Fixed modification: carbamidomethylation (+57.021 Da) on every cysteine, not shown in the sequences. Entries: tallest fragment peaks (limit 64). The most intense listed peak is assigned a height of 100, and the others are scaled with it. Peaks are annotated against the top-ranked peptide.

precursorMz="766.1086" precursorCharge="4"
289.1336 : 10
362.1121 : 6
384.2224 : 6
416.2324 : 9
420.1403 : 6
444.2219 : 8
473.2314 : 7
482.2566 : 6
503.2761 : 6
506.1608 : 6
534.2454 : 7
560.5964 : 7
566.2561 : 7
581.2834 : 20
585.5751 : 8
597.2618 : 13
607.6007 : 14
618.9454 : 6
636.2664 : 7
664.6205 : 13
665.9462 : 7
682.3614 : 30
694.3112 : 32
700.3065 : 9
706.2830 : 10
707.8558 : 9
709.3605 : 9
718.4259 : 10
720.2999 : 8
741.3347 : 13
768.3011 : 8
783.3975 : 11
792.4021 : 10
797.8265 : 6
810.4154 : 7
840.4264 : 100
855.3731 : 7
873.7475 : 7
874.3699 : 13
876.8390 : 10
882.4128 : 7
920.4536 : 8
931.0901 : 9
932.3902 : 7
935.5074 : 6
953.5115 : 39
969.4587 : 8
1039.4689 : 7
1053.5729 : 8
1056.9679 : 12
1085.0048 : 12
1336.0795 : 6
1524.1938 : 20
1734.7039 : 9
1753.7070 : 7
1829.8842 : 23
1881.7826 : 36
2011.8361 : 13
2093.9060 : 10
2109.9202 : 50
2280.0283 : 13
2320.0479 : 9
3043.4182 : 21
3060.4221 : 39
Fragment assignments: 362.1121: CSN internal | 416.2324: a4+ | 444.2219: b4+ | 566.2561: b9++ | 581.2834: b5+ | 682.3614: y6+ | 741.3347: b18+++ | 783.3975: y7+ | 840.4264: y8+ | 932.3902: b15-H2O++ | 935.5074: y9-H2O+ | 953.5115: y9+ | 1336.0795: b23++ | 1753.7070: b14+ | 1829.8842: y16+ | 1881.7826: b15+
Peptide candidates:
- GTVWHKDCFTCSNCKQVIGTGSFFPK (0.90)
Modifications: only the fixed ones
Elemental formula: C135H201N37O39S3
Theoretical neutral mass: 3060.4045 Da
Precursor mass error: +0.3 ppm
Share of listed intensity explained: 38%
Bond coverage: 11 of 25
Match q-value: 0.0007
Protein's organism: Homo sapiens
Measured neutral mass: 3060.405 Da

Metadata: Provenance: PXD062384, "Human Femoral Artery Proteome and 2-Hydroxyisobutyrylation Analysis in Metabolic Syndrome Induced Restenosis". Material from Homo sapiens was analysed. For digestion, trypsin was used. Analysis was carried out on timsTOF Pro. The software merged each recognised isotope cluster into one peak at charge 1.